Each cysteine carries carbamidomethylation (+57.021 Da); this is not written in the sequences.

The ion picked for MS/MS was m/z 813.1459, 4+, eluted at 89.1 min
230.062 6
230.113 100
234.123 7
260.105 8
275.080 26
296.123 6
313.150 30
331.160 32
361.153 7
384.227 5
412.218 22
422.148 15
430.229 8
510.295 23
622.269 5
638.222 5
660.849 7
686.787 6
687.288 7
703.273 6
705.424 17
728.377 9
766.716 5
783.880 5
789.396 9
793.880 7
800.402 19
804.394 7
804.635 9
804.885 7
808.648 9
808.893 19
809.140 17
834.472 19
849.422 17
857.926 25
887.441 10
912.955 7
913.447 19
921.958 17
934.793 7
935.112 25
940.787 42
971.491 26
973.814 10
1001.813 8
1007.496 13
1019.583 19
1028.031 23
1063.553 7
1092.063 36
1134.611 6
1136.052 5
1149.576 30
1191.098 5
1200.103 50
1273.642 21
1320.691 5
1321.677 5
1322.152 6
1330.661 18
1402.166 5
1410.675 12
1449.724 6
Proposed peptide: TQTVCNFTDGALVQHQEWDGKESTITRK
How sure: 99%
PTMs: only the fixed ones
Theoretical neutral mass: 3248.5520 Da
Precursor error: +0.8 ppm
Cleavages seen: 20 of 27
Assignments: y6+ at 705.42, y7+ at 834.47, y9+ at 1019.58, y9++ at 510.30, y10+ at 1134.61, y11+ at 1320.69, y11++ at 660.85, y12+ at 1449.72, y13++ at 789.40, y14++ at 857.93, y15++ at 921.96, y16++ at 971.49, y17++ at 1028.03, y18++ at 1063.55, y19++ at 1092.06, y19+++ at 728.38, y20++ at 1149.58, y20+++ at 766.72, y21++ at 1200.10, y21+++ at 800.40, y22++ at 1273.64, y22+++ at 849.42, y23++ at 1330.66, y23+++ at 887.44, y24++ at 1410.68, y24+++ at 940.79, y25+++ at 973.81, y26+++ at 1007.50, b2+ at 230.11, b3+ at 331.16, b4+ at 430.23, y15-H2O++ at 912.96, y15-NH3++ at 913.45, y21-H2O++ at 1191.10, y23-NH3++ at 1322.15, y24-NH3++ at 1402.17, b3-H2O+ at 313.15, b4-H2O+ at 412.22, precursor-H2O++++ at 808.65, precursor-NH3++++ at 808.89, internal VC at 260.11, internal CN at 275.08, internal TVC at 361.15, internal CNF at 422.15, precursor-NH3++++ isotope at 809.14

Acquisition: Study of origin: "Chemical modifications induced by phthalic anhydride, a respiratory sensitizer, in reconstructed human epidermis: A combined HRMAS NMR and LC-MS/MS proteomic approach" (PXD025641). The sample was sourced from Homo sapiens. Experimental condition: material: reconstructed human epidermis. Enzymatic digestion was performed using trypsin. Run on Q Exactive HF.